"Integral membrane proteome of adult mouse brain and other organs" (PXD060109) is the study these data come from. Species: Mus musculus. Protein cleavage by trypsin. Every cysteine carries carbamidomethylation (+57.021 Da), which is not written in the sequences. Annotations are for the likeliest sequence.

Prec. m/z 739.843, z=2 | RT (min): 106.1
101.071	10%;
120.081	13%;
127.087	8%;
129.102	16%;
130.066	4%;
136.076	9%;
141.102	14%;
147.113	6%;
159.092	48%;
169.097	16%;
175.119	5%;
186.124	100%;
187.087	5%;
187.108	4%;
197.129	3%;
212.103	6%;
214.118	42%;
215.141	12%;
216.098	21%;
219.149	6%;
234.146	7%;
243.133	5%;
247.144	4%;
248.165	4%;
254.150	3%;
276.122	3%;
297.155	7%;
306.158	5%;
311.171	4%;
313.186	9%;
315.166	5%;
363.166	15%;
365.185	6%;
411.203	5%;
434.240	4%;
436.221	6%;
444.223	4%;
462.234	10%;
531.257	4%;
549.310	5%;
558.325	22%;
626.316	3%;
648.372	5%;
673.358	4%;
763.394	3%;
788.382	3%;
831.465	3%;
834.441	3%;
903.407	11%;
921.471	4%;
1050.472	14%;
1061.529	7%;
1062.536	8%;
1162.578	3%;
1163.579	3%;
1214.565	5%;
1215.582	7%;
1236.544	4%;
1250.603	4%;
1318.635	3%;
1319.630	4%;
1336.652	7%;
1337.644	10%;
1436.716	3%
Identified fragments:
- 147.113: y1 +K
- 248.165: y2 +T
- 558.325: y5 +PNV
- 673.358: y6 +D
- 788.382: y7 +D
- 903.407: y8 +S[Formyl]
- 1050.472: y9 +F
- 1236.544: y10 +W
- 243.133: b2 +EL
- 129.102: y1-H2O
- 411.203: b3-H2O
- 215.141: a2
- 297.155: internal NVT-H2O
- 311.171: internal PNV
- 315.166: internal NVT
- 120.081: imm. F
- 159.092: imm. W
Peptide candidates: {"ELWFS[Formyl]DDPNVTK": "90%"}
Modifications: formylation on S5
Monoisotopic mass: 1477.6725 Da
Bonds covered: 8 of 11
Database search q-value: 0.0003
Organism: Mus musculus
Observed mass: 1477.671 Da